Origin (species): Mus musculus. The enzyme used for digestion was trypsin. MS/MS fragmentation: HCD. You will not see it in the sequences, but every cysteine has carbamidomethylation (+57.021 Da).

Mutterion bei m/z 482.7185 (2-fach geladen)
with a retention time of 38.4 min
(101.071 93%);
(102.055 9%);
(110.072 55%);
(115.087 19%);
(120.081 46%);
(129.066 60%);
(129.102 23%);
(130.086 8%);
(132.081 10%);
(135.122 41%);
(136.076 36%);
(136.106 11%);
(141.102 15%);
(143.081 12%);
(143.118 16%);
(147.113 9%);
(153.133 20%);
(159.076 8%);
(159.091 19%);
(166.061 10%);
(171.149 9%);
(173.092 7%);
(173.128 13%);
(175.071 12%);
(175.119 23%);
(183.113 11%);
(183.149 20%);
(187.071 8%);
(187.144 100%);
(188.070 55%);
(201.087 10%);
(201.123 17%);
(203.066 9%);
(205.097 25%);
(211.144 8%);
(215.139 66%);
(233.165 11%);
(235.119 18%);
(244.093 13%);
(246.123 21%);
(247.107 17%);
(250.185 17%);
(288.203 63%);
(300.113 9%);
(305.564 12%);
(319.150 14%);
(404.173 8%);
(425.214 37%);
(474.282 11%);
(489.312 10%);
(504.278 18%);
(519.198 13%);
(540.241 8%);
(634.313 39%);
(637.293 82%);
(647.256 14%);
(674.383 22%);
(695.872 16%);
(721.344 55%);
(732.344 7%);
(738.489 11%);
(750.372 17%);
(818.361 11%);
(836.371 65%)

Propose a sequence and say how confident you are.
GADSCRLW
Match probability: 99%

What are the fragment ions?
101.071 [a(2)], 129.066 [b(2)], 159.091 [W immonium], 205.097 [y(1)], 244.093 [b(3)], 404.173 [internal-SCR], 474.282 [y(3)], 519.198 [internal-DSCR], 634.313 [y(4)], 647.256 [b(6)], 721.344 [y(5)], 818.361 [y(6)-18], 836.371 [y(6)]

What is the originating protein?
Phosphate-regulating neutral endopeptidase PHEX (Phex, P70669), residues 742 to 749.

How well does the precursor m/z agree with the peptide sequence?
Referenced to the computed m/z of 482.7189, the error is -0.8 ppm.